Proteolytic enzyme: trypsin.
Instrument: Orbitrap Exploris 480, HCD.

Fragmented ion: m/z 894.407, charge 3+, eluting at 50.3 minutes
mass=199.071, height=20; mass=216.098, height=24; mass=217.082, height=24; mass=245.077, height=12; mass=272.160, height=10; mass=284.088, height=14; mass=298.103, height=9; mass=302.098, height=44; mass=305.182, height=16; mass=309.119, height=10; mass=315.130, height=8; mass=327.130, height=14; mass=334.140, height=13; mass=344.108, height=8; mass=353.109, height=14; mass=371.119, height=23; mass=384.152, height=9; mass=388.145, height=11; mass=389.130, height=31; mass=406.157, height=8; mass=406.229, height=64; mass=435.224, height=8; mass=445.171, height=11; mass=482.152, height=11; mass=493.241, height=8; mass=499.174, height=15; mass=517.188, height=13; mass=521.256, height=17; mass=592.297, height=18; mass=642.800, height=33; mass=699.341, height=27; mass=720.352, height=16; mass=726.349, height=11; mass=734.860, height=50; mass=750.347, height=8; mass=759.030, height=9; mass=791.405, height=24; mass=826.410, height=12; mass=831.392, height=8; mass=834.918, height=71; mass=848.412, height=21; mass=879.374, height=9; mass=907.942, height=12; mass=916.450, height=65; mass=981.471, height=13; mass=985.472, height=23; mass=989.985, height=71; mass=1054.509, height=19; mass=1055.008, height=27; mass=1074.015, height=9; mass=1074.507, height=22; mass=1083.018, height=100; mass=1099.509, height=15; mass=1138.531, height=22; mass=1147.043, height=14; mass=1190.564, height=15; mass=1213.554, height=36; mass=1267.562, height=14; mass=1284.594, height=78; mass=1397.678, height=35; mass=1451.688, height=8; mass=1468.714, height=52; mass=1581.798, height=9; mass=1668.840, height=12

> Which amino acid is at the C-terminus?
Lysine (K)

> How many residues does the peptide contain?
25 residues in total.

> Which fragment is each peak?
305.182 y3 +GTK; 406.229 y4 +T; 521.256 y5 +D; 592.297 y6 +A; 720.352 y7 +Q; 848.412 y8 +Q; 985.472 y9 +H; 493.241 y9++; 1099.509 y10 +N; 1213.554 y11 +N; 1284.594 y12 +A; 642.800 y12++; 1397.678 y13 +I; 699.341 y13++; 1468.714 y14 +A; 734.860 y14++; 1581.798 y15 +I; 791.405 y15++; 1668.840 y16 +S; 834.918 y16++; 916.450 y17++ +Y; 989.985 y18++ +F; 1054.509 y19++ +E; 1083.018 y20++ +G; 1147.043 y21++ +Q; 1190.564 y22++ +S; 302.098 b3 +GDE; 389.130 b4 +S; 517.188 b5 +Q; 831.392 y8-NH3; 1267.562 y12-NH3; 1451.688 y14-NH3; 726.349 y14-NH3++; 826.410 y16-NH3++; 907.942 y17-NH3++; 981.471 y18-NH3++; 1074.015 y20-H2O++; 1074.507 y20-NH3++; 1138.531 y21-NH3++; 284.088 b3-H2O; 371.119 b4-H2O; 499.174 b5-H2O; 199.071 internal-ES-H2O; 216.098 internal-SQ; 217.082 internal-ES; 245.077 internal-DE; 272.160 internal-SIA; 315.130 internal-QGE; 334.140 internal-GEF; 435.224 internal-YSIA; 1055.008 y19++ 13C

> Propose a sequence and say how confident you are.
{"GDESQGEFYSIAIANNHQQADTGTK": 0.99}

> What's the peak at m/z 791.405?
m/z 791.405 is assigned as y15++, that is, the last 15 residues (IAIANNHQQADTGTK), charge 2+.

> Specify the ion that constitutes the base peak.
m/z 1083.018 corresponds to y20++, i.e. the last 20 residues (GEFYSIAIANNHQQADTGTK), charge 2+.

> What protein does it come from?
Iron-regulated ABC transporter membrane component SufB (Pden_3964, A1B936), residues 349 to 373.

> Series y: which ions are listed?
y3, y4, y5, y6, y7, y8, y9, y10, y11, y12, y13, y14, y15, y16, y17, y18, y19, y20, y21 and y22.